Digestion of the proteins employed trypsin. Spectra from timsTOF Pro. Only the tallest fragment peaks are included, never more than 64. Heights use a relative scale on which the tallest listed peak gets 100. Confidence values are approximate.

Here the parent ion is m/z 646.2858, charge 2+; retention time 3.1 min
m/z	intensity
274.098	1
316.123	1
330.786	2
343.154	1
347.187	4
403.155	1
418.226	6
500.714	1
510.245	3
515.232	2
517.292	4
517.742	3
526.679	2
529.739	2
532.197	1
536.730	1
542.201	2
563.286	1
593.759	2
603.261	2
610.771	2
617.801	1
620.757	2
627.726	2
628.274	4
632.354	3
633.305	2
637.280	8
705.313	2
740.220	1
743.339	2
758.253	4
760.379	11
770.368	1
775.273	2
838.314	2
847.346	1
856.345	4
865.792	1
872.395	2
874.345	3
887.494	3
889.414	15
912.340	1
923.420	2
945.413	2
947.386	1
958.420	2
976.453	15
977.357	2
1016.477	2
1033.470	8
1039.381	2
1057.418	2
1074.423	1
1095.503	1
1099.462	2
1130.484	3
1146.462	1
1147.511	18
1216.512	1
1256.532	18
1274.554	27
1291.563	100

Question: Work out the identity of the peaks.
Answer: [(347.187, "y3"), (418.226, "y4"), (517.292, "y5"), (760.379, "y7"), (889.414, "y8"), (976.453, "y9"), (1033.470, "y10"), (1147.511, "y11"), (316.123, "b4"), (403.155, "b5"), (532.197, "b6"), (775.273, "b8"), (874.345, "b9"), (1074.423, "b11"), (743.339, "y7-NH3"), (872.395, "y8-NH3"), (958.420, "y9-H2O"), (1130.484, "y11-NH3"), (593.759, "y12-H2O²⁺"), (758.253, "b8-NH3"), (856.345, "b9-H2O"), (1057.418, "b11-NH3"), (637.280, "prec-H2O²⁺"), (1291.563, "prec")]

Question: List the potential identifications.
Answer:
1. SGNGSEQDVAEAK (confidence 99%)

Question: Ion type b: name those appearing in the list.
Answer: b4, b5, b6, b8, b9 and b11.

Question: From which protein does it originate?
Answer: ATP synthase subunit delta, mitochondrial (PDIGIT_LOCUS7522, A0A9W4XVF5), residues 183 to 195.

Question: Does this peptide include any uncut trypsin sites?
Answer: No.

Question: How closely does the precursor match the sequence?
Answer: Theoretical m/z = 646.2917, thus error = -9.1 ppm.